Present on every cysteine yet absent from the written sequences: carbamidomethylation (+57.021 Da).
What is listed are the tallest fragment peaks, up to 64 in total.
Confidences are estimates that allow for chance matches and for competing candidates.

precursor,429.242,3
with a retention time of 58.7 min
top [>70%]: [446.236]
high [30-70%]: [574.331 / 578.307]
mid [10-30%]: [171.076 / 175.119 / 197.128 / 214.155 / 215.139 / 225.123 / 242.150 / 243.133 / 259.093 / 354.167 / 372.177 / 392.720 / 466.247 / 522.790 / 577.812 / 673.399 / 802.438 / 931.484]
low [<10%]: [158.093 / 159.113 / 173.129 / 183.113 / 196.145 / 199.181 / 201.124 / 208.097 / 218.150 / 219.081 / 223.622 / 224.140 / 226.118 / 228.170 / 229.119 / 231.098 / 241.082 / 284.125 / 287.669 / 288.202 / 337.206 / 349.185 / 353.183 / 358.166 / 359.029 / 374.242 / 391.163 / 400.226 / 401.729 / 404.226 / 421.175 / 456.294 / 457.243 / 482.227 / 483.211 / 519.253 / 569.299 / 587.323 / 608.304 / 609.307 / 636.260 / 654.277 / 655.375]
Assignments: 175.12 is y1, 349.19 is y3, 446.24 is y4, 223.62 is y4²⁺, 574.33 is y5, 287.67 is y5²⁺, 673.40 is y6, 337.21 is y6²⁺, 802.44 is y7, 401.73 is y7²⁺, 931.48 is y8, 466.25 is y8²⁺, 522.79 is y9²⁺, 242.15 is b2, 158.09 is y1-NH3, 392.72 is y7-H2O²⁺, 457.24 is y8-H2O²⁺, 577.81 is y10-H2O²⁺, 578.31 is y10-NH3²⁺, 224.14 is b2-H2O, 225.12 is b2-NH3, 214.16 is a2, 201.12 is int EV-CO, 215.14 is int LE-CO, 228.17 is int VK, 229.12 is int EV, 231.10 is int EE-CO, 241.08 is int EE-H2O, 243.13 is int LE, 259.09 is int EE, 354.17 is int LEE-H2O, 372.18 is int LEE
Hits: {"IQLEEVKPSSR": "99%"}
Intensity explained: 79%; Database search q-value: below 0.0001; Observed mass: 1284.704 Da

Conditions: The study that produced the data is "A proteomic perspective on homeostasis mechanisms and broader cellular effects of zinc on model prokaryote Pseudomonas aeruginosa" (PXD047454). Organism: Pseudomonas aeruginosa PAO1. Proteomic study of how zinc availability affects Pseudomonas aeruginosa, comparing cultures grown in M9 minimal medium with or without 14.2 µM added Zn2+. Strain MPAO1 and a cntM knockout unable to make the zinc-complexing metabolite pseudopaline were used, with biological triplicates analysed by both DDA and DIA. Cell pellets lysed in HEPES/SDS, benzonase, DTT/iodoacetamide, magnetic bead (SP3-like) clean-up, trypsin digestion; C18 nanoLC 240-min gradient on Q Exactive, DDA top10 and DIA 24 m/z windows. Peptides were generated by digestion with trypsin. The instrument was Q Exactive.